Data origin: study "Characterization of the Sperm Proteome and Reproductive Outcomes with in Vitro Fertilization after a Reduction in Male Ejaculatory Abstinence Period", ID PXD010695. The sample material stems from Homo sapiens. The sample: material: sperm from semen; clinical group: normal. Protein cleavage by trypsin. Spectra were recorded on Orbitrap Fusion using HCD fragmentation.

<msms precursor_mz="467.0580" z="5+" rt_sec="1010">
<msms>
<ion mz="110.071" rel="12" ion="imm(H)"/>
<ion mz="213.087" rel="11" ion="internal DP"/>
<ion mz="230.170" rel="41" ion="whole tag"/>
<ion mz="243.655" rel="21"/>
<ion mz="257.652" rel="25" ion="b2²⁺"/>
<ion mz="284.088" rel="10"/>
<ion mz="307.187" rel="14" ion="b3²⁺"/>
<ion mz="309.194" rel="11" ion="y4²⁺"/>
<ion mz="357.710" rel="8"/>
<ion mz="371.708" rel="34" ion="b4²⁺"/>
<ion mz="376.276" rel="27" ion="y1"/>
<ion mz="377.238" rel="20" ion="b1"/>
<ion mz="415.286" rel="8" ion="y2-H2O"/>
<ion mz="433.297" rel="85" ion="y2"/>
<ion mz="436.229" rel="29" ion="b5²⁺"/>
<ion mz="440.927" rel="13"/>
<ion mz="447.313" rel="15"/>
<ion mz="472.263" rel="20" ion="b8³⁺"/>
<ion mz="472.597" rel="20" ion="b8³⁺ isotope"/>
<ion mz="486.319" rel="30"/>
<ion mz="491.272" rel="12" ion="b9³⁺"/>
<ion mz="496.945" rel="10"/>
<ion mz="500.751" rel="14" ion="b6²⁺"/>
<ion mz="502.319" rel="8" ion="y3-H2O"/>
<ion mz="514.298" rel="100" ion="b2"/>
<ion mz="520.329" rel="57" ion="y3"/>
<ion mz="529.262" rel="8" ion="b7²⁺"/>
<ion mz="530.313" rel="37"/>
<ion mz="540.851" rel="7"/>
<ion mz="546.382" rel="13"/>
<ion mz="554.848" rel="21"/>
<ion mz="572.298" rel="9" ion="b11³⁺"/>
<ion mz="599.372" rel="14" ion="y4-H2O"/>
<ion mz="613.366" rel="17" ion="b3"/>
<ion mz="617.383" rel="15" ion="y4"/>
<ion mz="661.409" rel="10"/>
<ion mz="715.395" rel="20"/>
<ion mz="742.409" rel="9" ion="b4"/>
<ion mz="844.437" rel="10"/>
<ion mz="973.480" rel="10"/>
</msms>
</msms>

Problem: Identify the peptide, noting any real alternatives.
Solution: [TMT6plex]-FHVEEEGK[TMT6plex]GQDPSGK[TMT6plex] - secure, 99%

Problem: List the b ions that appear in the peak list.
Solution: b1, b2, b3, b4, b5, b6, b7, b8, b9 and b11.

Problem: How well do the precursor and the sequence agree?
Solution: The mass error is +2.6 ppm, as the calculated m/z is 467.0568.

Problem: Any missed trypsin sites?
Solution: The enzyme failed to cut after K8, giving a count of 1.